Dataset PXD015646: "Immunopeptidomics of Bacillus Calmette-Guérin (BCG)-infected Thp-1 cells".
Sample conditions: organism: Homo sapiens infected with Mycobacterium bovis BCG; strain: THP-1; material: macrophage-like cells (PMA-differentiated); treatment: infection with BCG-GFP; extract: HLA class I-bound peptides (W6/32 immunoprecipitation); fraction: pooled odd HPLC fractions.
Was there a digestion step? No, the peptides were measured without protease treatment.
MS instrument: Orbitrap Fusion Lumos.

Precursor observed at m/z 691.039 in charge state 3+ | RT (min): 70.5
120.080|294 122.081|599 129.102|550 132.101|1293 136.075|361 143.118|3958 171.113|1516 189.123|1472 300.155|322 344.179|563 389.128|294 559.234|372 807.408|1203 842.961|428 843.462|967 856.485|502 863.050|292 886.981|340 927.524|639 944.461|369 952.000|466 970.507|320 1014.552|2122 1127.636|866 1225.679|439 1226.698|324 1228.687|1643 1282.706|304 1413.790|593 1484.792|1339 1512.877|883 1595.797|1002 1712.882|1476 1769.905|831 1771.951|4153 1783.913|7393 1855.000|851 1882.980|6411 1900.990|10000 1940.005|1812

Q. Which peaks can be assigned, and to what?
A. y1+ = 132.101, a2+ = 143.118, b2+ = 171.113, y2+ = 189.123, b3+ = 300.155, internal ESGD = 389.128, b6+ = 559.234, y17++ = 842.961, y8+ = 856.485, y9+ = 927.524, b10+ = 944.461, b20++ = 970.507, y10+ = 1014.552, y11+ = 1127.636, y12+ = 1228.687, y14+ = 1413.790, b15+ = 1484.792, y15+ = 1512.877, y18+ = 1771.951, b18+ = 1783.913, b19+ = 1882.980, y19+ = 1900.990, b20+ = 1940.005

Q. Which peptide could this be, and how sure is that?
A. AVESGDVGKTLSALRSPDVGL - 99%